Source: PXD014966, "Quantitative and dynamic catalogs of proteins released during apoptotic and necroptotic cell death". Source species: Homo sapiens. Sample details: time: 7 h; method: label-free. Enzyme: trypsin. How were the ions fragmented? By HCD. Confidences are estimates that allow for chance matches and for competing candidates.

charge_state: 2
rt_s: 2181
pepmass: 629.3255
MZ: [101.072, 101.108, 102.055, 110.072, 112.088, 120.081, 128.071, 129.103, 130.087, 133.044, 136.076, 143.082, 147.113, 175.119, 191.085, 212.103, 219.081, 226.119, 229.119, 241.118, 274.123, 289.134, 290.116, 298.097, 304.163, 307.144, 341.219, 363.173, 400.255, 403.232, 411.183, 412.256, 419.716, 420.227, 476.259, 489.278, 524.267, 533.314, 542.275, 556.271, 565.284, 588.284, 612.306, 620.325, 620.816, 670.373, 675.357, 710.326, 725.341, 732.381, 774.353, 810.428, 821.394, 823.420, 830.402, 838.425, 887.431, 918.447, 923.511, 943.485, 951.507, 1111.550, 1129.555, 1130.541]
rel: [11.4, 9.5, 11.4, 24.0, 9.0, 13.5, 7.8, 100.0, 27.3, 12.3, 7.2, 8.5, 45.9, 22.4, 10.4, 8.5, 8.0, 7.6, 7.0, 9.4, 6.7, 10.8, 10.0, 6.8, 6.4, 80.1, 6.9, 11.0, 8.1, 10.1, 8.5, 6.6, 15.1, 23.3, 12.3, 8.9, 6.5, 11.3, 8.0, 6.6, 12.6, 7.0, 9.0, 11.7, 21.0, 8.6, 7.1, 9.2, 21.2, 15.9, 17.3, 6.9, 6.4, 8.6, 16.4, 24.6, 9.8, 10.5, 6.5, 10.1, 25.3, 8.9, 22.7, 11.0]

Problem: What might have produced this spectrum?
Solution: KGEIC(cam)HLLC(cam)K (99%)

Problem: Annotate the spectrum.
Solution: y1 147.113, y2 307.144, y3 420.227, y4 533.314, y5 670.373, y6 830.402, y7 943.485, y9 1129.555, y9++ 565.284, b5 588.284, b6 725.341, b6++ 363.173, b7 838.425, b7++ 419.716, b8 951.507, b8++ 476.259, b9 1111.550, b9++ 556.271, y1-H2O 129.103, y1-NH3 130.087, y2-H2O 289.134, y2-NH3 290.116, b7-NH3 821.394, a1 101.108, a7 810.428, a8 923.511, precursor-H2O++ 620.325, precursor-NH3++ 620.816, int. IC(cam) 274.123, int. C(cam)H 298.097, int. IC(cam)H 411.183, int. IC(cam)HL 524.267, immonium E 102.055, immonium H 110.072, immonium C(cam) 133.044

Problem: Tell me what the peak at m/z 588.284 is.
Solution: The peak at m/z 588.284 is assigned to b5, which represents the first 5 residues (KGEIC), charge 1+.

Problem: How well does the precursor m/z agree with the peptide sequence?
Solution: Calculation gives m/z 629.3258, hence an error of -0.4 ppm.

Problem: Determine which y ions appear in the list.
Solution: y1, y2, y3, y4, y5, y6, y7 and y9.